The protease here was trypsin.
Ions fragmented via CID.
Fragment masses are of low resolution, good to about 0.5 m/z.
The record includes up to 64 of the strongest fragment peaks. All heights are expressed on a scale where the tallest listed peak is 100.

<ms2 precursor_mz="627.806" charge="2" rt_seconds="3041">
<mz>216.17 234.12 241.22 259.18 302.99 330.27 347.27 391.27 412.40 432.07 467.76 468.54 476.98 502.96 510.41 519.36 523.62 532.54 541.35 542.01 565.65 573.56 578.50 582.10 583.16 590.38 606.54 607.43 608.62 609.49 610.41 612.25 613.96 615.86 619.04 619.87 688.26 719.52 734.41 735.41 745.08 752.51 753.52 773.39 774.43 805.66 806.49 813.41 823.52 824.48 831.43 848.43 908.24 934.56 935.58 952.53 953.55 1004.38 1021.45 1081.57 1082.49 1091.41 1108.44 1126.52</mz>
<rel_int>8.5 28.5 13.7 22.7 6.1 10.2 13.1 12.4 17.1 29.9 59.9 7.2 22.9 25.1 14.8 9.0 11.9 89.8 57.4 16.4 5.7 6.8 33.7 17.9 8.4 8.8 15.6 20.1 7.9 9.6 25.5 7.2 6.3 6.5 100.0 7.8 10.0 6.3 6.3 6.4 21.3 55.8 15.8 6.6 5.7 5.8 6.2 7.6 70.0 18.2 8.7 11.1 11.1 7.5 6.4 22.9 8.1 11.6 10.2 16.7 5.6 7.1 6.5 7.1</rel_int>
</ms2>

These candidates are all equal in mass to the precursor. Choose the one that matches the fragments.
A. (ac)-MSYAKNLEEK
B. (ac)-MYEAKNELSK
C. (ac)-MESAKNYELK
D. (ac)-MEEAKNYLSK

D
b and y ions matched to peaks: 4 for A, 8 for B, 6 for C and 17 for D.

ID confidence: very high
Interpreted peaks: y2-H2O (216.17), y2 (234.12), b2 (302.99), y3-NH3 (330.27), y3 (347.27), y7^2 (412.40), b3 (432.07), y8-H2O^2 (467.76), y8^2 (476.98), y4 (510.41), y9-H2O^2 (532.54), y9^2 (541.35), p-H2O^2 (619.04), y6-H2O (734.41), y6-NH3 (735.41), y6 (752.51), y6 isotope (753.52), y7-H2O (805.66), y7-NH3 (806.49), y7 (823.52), y7 isotope (824.48), b7 (908.24), y8-H2O (934.56), y8 (952.53), y8 isotope (953.55), b8-NH3 (1004.38), b8 (1021.45), y9 (1081.57), y9 isotope (1082.49), b9-NH3 (1091.41), b9 (1108.44)